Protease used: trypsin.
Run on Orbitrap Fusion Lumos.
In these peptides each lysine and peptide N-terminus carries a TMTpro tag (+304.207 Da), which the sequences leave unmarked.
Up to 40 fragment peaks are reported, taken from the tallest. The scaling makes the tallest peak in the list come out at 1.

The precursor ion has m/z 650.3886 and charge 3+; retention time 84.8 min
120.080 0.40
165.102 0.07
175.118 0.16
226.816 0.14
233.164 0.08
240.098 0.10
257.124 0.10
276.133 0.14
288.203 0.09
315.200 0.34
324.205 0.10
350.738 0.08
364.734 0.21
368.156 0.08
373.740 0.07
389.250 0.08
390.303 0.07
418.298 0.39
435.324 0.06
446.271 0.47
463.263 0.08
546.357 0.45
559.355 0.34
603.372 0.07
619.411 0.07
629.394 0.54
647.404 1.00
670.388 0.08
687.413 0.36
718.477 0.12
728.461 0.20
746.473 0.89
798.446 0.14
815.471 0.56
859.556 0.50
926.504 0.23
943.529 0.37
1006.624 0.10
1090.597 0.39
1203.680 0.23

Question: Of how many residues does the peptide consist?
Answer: Residue count: 14.

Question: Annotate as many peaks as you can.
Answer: 120.080 imm F, 175.118 y1, 257.124 QQ internal, 276.133 FQ internal, 288.203 y2, 389.250 y3, 390.303 a1, 418.298 b1, 446.271 y4, 463.263 y8-H2O++, 546.357 b2, 559.355 y5, 619.411 a3, 629.394 b3-H2O, 647.404 b3, 670.388 y6-NH3, 687.413 y6, 718.477 a4, 728.461 b4-H2O, 746.473 b4, 798.446 y7-NH3, 815.471 y7, 859.556 b5, 926.504 y8-NH3, 943.529 y8, 1006.624 b6, 1090.597 y9, 1203.680 y10

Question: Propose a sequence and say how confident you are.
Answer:
1. LQTVLFQQQLGTLR	firm

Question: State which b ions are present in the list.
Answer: b1, b2, b3, b4, b5 and b6.

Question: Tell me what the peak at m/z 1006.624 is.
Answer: Identity of m/z 1006.624: b6 - the first 6 residues (LQTVLF), charge 1+.

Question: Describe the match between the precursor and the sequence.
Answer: +0.5 ppm, based on a calculated m/z of 650.3883.